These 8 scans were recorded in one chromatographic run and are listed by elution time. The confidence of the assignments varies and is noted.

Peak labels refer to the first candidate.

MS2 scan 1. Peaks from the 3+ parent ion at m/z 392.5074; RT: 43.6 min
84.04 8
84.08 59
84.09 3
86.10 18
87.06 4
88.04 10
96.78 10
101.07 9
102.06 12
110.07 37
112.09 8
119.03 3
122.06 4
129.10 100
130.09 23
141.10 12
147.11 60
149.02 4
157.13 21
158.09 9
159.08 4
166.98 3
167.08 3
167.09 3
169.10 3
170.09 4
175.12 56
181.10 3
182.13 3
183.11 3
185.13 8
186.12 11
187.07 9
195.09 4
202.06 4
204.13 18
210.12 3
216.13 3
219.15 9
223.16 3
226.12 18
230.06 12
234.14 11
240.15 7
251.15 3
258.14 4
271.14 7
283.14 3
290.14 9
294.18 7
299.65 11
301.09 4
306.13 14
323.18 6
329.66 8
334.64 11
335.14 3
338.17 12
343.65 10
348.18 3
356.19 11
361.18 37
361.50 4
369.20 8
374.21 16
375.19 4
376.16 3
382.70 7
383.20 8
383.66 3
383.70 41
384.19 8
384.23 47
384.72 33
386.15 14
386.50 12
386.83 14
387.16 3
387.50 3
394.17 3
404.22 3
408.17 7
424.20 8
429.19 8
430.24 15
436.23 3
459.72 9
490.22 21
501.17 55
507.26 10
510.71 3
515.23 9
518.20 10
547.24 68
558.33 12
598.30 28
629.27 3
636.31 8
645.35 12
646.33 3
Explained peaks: none made
Possible identities: not identified

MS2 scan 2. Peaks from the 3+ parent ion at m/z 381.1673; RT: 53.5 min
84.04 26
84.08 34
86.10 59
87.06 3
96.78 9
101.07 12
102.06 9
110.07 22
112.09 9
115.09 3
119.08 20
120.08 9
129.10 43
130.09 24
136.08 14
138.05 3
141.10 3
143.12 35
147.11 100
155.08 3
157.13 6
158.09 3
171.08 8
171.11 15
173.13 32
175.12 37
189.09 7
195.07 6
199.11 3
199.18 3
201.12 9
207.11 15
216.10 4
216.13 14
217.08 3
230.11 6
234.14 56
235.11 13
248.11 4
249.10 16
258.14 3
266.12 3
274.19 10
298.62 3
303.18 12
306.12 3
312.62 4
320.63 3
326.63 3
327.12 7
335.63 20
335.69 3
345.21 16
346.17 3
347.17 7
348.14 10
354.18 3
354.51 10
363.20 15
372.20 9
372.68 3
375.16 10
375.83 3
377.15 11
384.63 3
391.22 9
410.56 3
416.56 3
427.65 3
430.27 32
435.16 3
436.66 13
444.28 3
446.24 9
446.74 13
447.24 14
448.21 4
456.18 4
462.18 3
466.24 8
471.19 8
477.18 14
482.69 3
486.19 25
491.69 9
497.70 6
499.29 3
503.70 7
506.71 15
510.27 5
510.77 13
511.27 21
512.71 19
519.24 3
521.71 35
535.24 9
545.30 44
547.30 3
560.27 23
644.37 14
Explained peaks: 175.12 [y1+]; 143.12 [a2+]; 521.71 [y10++]; 84.04 [Q-NH3 immonium]; 486.19 [y9++]; 512.71 [y10-H2O++]; 171.11 [b2+]; 477.18 [y9-H2O++]; 436.66 [y8++]; 101.07 [Q immonium]; 348.14 [y10+++]; 375.16 [p-H2O+++]; 112.09 [R-NH3 immonium]; 427.65 [y8-H2O++]; 158.09 [y1-NH3+]; 384.63 [y7-NH3++]; 87.06 [N immonium]
Possible identities:
1) VAVSDNAQGSR plus a calcium ion in place of two protons (+37.947 Da), site not determined - very likely

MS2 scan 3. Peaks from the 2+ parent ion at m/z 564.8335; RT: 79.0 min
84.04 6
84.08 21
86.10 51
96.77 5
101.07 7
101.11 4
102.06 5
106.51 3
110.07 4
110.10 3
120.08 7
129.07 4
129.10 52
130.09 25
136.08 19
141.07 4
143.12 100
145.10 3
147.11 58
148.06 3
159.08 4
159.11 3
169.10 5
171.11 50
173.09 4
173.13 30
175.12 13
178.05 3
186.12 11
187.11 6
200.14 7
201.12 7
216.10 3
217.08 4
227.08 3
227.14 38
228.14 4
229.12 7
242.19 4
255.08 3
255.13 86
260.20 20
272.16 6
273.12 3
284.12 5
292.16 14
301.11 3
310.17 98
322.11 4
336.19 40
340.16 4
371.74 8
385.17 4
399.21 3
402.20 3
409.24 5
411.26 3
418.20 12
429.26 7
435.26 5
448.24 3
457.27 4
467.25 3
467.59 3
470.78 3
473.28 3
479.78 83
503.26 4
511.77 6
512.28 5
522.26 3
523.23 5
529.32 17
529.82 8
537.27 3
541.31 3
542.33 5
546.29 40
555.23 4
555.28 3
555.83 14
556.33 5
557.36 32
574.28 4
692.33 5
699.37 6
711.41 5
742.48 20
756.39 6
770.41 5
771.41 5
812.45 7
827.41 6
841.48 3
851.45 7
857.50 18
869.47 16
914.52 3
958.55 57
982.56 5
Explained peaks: 143.12 [a2+]; 479.78 [y8++]; 147.11 [y1+]; 958.55 [y8+]; 129.10 [y1-H2O+]; 86.10 [L/I immonium]; 171.11 [b2+]; 557.36 [y5+]; 173.13 [internal VT-CO]; 130.09 [y1-NH3+]; 84.08 [K-NH3 immonium]; 742.48 [y6+]; 260.20 [y2+]; 857.50 [y7+]; 869.47 [b8+]; 555.83 [p-H2O++]; 371.74 [y6++]; 851.45 [b8-H2O+]; 429.26 [y7++]; 201.12 [internal VT]; 756.39 [b7+]; 272.16 [b3+]; 982.56 [b9+]; 242.19 [y2-H2O+]; 217.08 [internal TD]; 101.11 [K immonium]; 470.78 [y8-H2O++]; 402.20 [internal TDK(+57.02)]; 841.48 [a8+]; 411.26 [internal PSII]
Possible identities:
1) AVTDK(+57.02)PSIIK - likely
2) AVTDK(+57.02)PSLIK - long shot
I/L variants: identical fragment masses.

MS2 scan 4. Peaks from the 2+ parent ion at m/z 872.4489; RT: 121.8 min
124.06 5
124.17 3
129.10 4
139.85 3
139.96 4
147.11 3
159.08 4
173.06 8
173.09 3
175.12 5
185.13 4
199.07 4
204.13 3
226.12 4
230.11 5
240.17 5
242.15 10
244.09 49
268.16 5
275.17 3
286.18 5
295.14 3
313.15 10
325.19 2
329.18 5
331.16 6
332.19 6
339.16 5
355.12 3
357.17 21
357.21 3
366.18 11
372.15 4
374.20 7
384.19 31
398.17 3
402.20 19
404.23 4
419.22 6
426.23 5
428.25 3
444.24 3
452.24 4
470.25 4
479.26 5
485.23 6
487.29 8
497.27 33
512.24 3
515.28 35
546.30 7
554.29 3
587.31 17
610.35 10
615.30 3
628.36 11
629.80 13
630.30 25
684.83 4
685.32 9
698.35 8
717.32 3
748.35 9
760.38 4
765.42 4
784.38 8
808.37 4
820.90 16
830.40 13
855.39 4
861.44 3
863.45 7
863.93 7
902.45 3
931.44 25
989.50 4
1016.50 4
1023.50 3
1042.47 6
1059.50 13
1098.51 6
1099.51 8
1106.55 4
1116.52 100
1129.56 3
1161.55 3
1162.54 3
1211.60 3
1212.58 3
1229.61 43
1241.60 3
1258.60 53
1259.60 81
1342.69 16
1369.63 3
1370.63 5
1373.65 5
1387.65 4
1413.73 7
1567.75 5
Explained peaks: 1116.52 [y12+]; 244.09 [internal NT(+27.99)]; 1229.61 [y13+]; 515.28 [b6+]; 497.27 [b6-H2O+]; 384.19 [b5-H2O+]; 931.44 [y10+]; 402.20 [b5+]; 587.31 [y7+]; 1342.69 [y14+]; 830.40 [y9+]; 1059.50 [y11+]; 628.36 [b7+]; 313.15 [b4-H2O+]; 610.35 [b7-H2O+]; 487.29 [a6+]; 698.35 [y8-H2O+]; 1099.51 [y12-NH3+]; 1413.73 [y15+]; 863.93 [p-NH3++]; 374.20 [a5+]; 419.22 [y5+]; 331.16 [b4+]; 1098.51 [y12-H2O+]; 332.19 [y4+]; 1042.47 [y11-NH3+]; 230.11 [b3+]; 268.16 [internal TAL-H2O]; 286.18 [internal TAL]; 129.10 [y1-H2O+]; 159.08 [b2+]; 185.13 [internal AL]; 147.11 [y1+]; 173.09 [internal AT]; 357.21 [internal ATAL]; 1212.58 [y13-NH3+]; 615.30 [y13++]; 1211.60 [y13-H2O+]; 275.17 [y3+]
Possible identities:
1) SAATALIGQTNT(+27.99)PASGGAK - very likely
Mods: formylation on T12
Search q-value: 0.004

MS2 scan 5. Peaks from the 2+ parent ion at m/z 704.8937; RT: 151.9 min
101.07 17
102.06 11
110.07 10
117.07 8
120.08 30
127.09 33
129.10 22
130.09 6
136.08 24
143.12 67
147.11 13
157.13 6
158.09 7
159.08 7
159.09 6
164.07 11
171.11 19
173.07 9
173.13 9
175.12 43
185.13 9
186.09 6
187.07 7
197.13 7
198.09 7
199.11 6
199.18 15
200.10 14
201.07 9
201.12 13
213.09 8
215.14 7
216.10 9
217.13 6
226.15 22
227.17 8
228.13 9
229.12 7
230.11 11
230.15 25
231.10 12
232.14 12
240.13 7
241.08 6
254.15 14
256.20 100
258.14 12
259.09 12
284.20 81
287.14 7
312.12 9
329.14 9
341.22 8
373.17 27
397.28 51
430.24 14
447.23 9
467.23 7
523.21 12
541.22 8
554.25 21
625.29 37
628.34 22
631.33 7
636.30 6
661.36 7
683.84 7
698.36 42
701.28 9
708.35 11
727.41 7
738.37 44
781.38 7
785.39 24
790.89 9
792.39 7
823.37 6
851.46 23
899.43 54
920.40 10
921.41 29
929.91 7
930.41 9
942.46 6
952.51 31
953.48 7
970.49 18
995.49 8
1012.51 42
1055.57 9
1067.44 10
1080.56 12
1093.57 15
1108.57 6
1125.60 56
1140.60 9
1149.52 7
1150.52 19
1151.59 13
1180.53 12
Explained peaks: 256.20 [a2+]; 284.20 [b2+]; 143.12 [a1+]; 1125.60 [y11+]; 899.43 [y9+]; 397.28 [b3+]; 175.12 [y1+]; 1012.51 [y10+]; 698.36 [y7+]; 785.39 [y8+]; 171.11 [b1+]; 430.24 [y4+]; 232.14 [y2+]; 341.22 [internal LLN]; 995.49 [y10-NH3+]; 158.09 [y1-NH3+]; 467.23 [internal PGNPT]; 1108.57 [y11-NH3+]
Possible identities:
1) (+57.02)-LLLLNSPGNPTGR - very likely
Mods: carbamidomethylation on the N-terminus
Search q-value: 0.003

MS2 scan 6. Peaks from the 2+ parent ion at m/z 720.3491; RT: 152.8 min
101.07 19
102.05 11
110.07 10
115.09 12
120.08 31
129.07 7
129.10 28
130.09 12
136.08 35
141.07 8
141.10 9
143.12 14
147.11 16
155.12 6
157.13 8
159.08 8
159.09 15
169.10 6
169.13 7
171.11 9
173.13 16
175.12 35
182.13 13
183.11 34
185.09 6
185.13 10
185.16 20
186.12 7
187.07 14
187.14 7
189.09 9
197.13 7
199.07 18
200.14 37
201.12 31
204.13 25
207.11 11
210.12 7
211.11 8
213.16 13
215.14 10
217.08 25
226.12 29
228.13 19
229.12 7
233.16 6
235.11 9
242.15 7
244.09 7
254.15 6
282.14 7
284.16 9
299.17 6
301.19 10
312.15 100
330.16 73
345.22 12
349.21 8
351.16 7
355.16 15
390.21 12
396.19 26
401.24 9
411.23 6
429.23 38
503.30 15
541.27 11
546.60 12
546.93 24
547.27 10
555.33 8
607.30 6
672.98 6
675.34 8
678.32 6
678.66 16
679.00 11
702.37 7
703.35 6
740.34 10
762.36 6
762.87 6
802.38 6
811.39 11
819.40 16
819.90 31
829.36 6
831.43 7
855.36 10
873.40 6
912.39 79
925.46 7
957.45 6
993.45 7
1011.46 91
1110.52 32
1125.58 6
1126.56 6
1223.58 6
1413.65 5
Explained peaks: 312.15 [b3-H2O+]; 1011.46 [y9+]; 912.39 [y8+]; 330.16 [b3+]; 429.23 [b4+]; 1110.52 [y10+]; 120.08 [F immonium]; 129.10 [y1-H2O+]; 217.08 [b2+]; 199.07 [b2-H2O+]; 147.11 [y1+]; 130.09 [y1-NH3+]; 740.34 [y6+]; 189.09 [a2+]; 349.21 [y3+]; 993.45 [y9-H2O+]; 607.30 [y5-H2O+]
Possible identities:
1) DTLVVGDDT(+27.99)FTTK - likely

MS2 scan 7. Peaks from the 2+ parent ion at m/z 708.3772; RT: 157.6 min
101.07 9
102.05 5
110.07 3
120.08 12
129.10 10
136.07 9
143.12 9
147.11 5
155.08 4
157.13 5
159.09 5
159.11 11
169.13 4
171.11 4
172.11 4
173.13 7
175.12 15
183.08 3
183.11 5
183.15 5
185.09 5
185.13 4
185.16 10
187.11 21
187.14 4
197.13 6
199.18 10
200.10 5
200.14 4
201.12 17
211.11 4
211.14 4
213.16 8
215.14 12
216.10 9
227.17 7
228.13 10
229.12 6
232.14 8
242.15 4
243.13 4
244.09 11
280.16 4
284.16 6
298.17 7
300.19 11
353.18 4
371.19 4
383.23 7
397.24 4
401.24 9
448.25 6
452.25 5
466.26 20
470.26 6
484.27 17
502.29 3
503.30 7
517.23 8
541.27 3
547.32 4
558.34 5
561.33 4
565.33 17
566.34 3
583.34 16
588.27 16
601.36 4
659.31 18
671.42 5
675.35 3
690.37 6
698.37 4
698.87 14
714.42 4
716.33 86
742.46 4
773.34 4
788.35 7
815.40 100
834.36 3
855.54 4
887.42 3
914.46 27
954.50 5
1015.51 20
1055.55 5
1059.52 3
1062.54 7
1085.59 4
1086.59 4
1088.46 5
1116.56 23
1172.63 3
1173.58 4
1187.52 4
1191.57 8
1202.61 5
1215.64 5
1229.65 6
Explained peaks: 815.40 [y9+]; 716.33 [y8+]; 914.46 [y10+]; 1116.56 [y12+]; 187.11 [b2+]; 1015.51 [y11+]; 659.31 [y7+]; 484.27 [b5-H2O+]; 201.12 [internal TV]; 583.34 [b6-H2O+]; 588.27 [y6+]; 175.12 [y1+]; 215.14 [internal IT]; 159.11 [a2+]; 300.19 [b3+]; 228.13 [internal VGA]; 185.16 [internal VI-CO]; 401.24 [b4+]; 517.23 [y5+]; 213.16 [internal VI]; 383.23 [b4-H2O+]; 173.13 [internal TV-CO]; 197.13 [internal IT-H2O]; 1229.65 [y13+]; 183.11 [internal TV-H2O]; 200.10 [internal GAA]; 187.14 [internal IT-CO]; 502.29 [b5+]
Possible identities:
1) SVITTVVGAAD(-18.01)SASR - toss-up
2) SVITTVVGAADSAS(-18.01)R - long shot
3) SVITTVVGAADS(-18.01)ASR - long shot
Too few site-determining ions to place the modification firmly.

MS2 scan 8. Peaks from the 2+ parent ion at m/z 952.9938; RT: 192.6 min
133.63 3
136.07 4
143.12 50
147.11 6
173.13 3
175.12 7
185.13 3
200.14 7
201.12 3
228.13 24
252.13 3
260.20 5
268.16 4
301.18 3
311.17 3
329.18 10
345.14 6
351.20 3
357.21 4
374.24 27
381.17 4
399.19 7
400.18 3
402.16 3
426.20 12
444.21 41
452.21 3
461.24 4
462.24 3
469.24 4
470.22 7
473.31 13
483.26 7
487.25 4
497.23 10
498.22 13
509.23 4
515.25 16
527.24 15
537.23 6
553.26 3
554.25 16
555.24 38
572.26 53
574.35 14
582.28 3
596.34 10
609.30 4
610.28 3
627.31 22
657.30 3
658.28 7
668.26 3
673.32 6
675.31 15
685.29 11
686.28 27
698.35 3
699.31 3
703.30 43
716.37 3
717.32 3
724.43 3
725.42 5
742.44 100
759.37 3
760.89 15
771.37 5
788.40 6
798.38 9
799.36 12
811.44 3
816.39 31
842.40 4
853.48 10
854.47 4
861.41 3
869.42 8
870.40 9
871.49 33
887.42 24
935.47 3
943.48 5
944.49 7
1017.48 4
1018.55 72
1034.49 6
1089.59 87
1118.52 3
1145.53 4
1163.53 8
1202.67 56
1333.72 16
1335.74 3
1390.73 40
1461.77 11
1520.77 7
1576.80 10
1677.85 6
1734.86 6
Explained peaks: none made
Possible identities: no peptide assigned

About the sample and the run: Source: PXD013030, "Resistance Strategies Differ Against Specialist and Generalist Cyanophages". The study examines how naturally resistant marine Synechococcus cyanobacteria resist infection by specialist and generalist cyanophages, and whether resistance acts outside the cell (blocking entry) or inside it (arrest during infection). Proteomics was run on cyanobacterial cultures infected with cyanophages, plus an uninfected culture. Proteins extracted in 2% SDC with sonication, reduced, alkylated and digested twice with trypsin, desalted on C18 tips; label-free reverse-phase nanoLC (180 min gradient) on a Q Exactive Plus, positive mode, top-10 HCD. Recorded for this sample: organism: Synechococcus; treatment: cyanophage infection. The proteins were cleaved with trypsin. Fragmentation mode: HCD.